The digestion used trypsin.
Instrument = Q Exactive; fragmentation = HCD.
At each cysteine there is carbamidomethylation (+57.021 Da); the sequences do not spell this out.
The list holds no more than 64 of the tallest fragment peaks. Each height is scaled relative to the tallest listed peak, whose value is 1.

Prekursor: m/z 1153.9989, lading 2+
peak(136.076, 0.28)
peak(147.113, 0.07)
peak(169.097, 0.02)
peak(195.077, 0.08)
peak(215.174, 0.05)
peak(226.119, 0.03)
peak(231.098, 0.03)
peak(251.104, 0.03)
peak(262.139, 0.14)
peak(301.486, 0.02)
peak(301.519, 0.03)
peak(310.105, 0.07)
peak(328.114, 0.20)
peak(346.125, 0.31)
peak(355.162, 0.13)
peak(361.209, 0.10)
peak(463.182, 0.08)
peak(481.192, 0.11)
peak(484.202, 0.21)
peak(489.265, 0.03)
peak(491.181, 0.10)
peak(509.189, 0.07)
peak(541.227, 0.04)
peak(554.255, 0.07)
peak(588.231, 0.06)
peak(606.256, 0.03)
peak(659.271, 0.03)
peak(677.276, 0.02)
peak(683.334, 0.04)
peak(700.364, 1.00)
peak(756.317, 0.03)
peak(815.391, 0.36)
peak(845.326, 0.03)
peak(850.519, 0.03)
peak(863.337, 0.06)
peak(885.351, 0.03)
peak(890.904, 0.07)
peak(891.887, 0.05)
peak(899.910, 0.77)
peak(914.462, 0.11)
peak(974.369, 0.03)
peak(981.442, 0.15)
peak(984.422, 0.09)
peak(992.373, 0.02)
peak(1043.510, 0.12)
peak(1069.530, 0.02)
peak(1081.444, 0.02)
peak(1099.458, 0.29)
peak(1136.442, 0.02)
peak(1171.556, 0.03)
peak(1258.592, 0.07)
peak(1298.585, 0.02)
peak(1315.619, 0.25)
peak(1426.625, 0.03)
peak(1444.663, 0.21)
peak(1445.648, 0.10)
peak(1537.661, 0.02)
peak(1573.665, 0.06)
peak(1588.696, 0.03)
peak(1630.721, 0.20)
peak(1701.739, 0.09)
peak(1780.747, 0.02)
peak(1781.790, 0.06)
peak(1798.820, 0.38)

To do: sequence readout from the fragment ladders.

The precursor at m/z 1153.9989, charge 2+, has a neutral mass of 2305.983 Da.

Reading from the C-terminal end, the y series starts at water plus a proton (19.018):
y1 147.113: +128.095 = K
y2 262.139: +115.026 = D
y3 361.209: +99.070 = V
y4 489.265: +128.056 = Q
y6 700.364: +211.099 = a gap that may be N + P (this step gives no order)
y7 815.391: +115.027 = D
y8 914.462: +99.071 = V
y9 1043.510: +129.048 = E
y10 1171.556: +128.046 = Q
y11 1258.592: +87.036 = S
y12 1315.619: +57.027 = G
y13 1444.663: +129.044 = E
y15 1630.721: +186.058 = a gap that may be A + D, or E + G (this step gives no order)
y16 1701.739: +71.018 = A
End of the y ladder to MH+: 605.25 = an unassigned stretch

b ladder, starting at 1.007 for a proton, read from the N-terminus:
b2 231.098: +230.091 = a gap that may be E + T, or M + V (this step gives no order)
b3 346.125: +115.027 = D
b4 509.189: +163.064 = Y
b6 677.276: +168.087 = a gap that may be A + P (this step gives no order)
b ion 863.337: +186.061 = a gap that may be W, or A + D, or E + G (this step gives no order)
b ion 992.373: +129.036 = E
b ion 1136.442: +144.069 = a gap that may be G + S (this step gives no order)

Given the precursor mass, the b ion at 509.189 and the y ion at 1701.739 break bonds that are 97.07 apart: P

Putting the steps together: [230.091]DYPA[186.061]EGSQEVD[211.099]QVDK. This is not a full sequence.

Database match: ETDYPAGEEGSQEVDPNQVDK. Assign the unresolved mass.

The gap of 230.091 is ET, calculated 230.090.
The gap of 186.061 is GE, calculated 186.064.
The gap of 211.099 is PN, calculated 211.096.
Whole peptide: calculated 2305.982 Da, measured 2305.983.

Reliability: 99%
Peak identities: y1+ at 147.113, y2+ at 262.139, y3+ at 361.209, y4+ at 489.265, y6+ at 700.364, y7+ at 815.391, y8+ at 914.462, y9+ at 1043.510, y10+ at 1171.556, y11+ at 1258.592, y12+ at 1315.619, y13+ at 1444.663, y15+ at 1630.721, y16+ at 1701.739, y17+ at 1798.820, y17++ at 899.910, y18++ at 981.442, b2+ at 231.098, b3+ at 346.125, b4+ at 509.189, b6+ at 677.276, b8+ at 863.337, b9+ at 992.373, b11+ at 1136.442, y6-NH3+ at 683.334, y12-NH3+ at 1298.585, y13-H2O+ at 1426.625, y17-NH3+ at 1781.790, y17-H2O++ at 890.904, b3-H2O+ at 328.114, b4-H2O+ at 491.181, b5-H2O+ at 588.231, b6-H2O+ at 659.271, b8-H2O+ at 845.326, b9-H2O+ at 974.369, a4+ at 481.192, PA internal at 169.097, PAG internal at 226.119, PAGE internal at 355.162, PAGEE internal at 484.202, PAGEEG internal at 541.227, PNQVD internal at 554.255, imm(Y) at 136.076